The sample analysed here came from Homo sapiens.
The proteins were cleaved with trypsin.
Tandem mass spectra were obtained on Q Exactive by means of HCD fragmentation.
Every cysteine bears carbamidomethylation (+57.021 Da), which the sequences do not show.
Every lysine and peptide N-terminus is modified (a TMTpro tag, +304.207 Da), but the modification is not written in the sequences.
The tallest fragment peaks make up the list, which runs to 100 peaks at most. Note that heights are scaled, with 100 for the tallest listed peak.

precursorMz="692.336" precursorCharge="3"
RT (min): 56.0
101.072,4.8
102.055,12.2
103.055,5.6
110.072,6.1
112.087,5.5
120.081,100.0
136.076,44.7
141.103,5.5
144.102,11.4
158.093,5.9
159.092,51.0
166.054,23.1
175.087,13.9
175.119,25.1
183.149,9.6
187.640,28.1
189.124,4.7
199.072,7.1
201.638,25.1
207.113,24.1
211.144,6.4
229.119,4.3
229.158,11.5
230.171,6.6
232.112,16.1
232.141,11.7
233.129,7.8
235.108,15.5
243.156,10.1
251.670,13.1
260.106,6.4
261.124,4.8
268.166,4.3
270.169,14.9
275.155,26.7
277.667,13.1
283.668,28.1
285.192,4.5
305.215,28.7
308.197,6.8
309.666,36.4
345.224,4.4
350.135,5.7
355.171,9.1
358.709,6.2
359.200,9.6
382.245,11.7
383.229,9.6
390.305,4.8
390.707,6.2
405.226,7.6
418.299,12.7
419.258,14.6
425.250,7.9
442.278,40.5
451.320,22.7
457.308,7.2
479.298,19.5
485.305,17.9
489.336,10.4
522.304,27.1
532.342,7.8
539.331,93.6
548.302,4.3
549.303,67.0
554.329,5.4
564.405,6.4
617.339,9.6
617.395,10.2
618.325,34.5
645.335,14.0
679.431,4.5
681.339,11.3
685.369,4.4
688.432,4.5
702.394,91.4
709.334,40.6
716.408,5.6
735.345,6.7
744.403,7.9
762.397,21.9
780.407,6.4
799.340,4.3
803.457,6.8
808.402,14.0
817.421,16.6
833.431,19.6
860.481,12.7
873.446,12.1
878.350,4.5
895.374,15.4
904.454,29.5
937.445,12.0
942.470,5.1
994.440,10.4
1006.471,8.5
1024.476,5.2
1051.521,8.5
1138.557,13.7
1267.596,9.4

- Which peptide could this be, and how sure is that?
  PM(+15.99)CVESFSDYPPLGR [confident, 98%]

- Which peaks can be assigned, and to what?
  120.081  imm. F
539.331  y5
702.394  y6
549.303  b2
136.076  imm. Y
709.334  b3
442.278  y4
904.454  y8
305.215  whole tag
522.304  y5-NH3
175.119  y1
207.113  internal SF-CO
485.305  b2-CH4SO
817.421  y7
232.112  internal CV-CO
235.108  internal SF
270.169  y5^2
645.335  b3-CH4SO
808.402  b4
1138.557  y10
102.055  imm. E
873.446  b5-CH4SO
937.445  b5
232.141  y2
681.339  a3
183.149  internal PL-CO
1267.596  y11
1051.521  y9
1006.471  b6-H2O
425.250  y4-NH3
744.403  b4-CH4SO
233.129  internal YP-CO
308.197  internal PPL
780.407  a4
260.106  internal CV
211.144  internal PL
158.093  y1-NH3
350.135  internal FSD
112.087  imm. R-NH3
1024.476  b6
261.124  internal YP
685.369  y6-NH3
345.224  y3
268.166  internal PLG
229.119  internal VE